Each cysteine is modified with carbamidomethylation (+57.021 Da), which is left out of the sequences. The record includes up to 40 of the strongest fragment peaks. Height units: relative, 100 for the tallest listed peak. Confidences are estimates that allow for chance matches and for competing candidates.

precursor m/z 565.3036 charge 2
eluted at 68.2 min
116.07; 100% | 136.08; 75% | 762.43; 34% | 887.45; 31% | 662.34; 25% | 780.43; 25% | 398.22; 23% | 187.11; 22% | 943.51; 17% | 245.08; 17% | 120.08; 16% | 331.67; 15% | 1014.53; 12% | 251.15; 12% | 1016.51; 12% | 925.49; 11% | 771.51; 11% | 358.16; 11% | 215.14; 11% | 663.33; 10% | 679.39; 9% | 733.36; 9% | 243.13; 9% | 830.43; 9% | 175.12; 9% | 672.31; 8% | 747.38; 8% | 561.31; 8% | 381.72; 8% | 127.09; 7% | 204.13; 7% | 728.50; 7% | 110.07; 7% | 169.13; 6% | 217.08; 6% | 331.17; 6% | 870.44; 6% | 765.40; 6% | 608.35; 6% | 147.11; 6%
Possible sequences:
* IHFPLATYAP (confidence 99%)
Modifications: none
Theoretical neutral mass: 1128.5968 Da
Precursor error: -3.7 ppm
Explained intensity: 61%
Neutral mass: 1128.593 Da
Specificity: one end was not made by the enzyme
Order taken from the database: P4-L5
Labelled peaks: 116.07 (y1), 187.11 (y2), 1016.51 (y9), 251.15 (b2), 398.22 (b3), 608.35 (b5), 679.39 (b6), 780.43 (b7), 943.51 (b8), 1014.53 (b9), 762.43 (b7-H2O), 381.72 (b7-H2O++), 925.49 (b8-H2O), 110.07 (immonium H), 120.08 (immonium F), 136.08 (immonium Y)

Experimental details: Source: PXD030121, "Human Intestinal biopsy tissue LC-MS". The sample material stems from Homo sapiens. Sample conditions: material: colon biopsy tissue; clinical group: severe ulcerative colitis; treatment: none (no infliximab history). Enzymatic digestion was performed using trypsin. The peptide ions were fragmented by HCD; the mass spectrometer was Orbitrap Exploris 480.